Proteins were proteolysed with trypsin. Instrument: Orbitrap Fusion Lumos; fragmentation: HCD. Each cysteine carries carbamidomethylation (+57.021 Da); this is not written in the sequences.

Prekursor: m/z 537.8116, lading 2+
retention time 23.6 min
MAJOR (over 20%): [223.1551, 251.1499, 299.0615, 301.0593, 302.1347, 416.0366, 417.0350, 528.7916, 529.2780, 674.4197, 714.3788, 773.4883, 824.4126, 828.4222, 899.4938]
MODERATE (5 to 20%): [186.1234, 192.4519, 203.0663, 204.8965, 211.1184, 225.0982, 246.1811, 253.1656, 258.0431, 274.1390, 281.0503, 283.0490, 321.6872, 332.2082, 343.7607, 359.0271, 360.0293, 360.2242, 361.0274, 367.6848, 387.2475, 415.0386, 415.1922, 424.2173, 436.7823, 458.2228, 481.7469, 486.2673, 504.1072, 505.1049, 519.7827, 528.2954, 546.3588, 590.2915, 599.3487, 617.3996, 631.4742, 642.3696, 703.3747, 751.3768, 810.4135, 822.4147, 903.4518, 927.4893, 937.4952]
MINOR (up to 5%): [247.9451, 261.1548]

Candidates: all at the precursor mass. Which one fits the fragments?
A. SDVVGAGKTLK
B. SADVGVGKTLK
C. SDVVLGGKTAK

Choice A (SDVVGAGKTLK). The b and y ions that match come to 10 for A, 2 for B and 6 for C.

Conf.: 0.99
Fragment matches: 203.0663 b2, 274.1390 a3, 302.1347 b3, 387.2475 y8^2, 436.7823 y9^2, 458.2228 b5, 546.3588 y5, 617.3996 y6, 674.4197 y7, 714.3788 b8, 773.4883 y8